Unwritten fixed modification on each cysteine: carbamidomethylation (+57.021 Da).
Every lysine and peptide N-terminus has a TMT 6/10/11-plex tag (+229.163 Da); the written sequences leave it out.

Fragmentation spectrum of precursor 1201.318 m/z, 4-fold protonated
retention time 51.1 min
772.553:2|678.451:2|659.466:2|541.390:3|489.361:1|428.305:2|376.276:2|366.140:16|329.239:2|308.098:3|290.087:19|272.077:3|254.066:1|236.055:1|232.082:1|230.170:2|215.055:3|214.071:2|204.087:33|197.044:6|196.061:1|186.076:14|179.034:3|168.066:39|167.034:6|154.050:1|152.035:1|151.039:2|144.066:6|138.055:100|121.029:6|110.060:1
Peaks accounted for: no ion series assigned
Leading candidate: no peptide assigned
Measured neutral mass: 4801.243 Da

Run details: Material from Mus musculus was analysed. Sample conditions: strain: C57BL/6 background; material: tibialis anterior muscle; health: mixed: healthy and Duchenne muscular dystrophy models; multiplexed genotypes: wild type, mdx, mdx52 (3 mice each); fraction: IEF fraction 72. Digest: trypsin. Instrument: Q Exactive, HCD.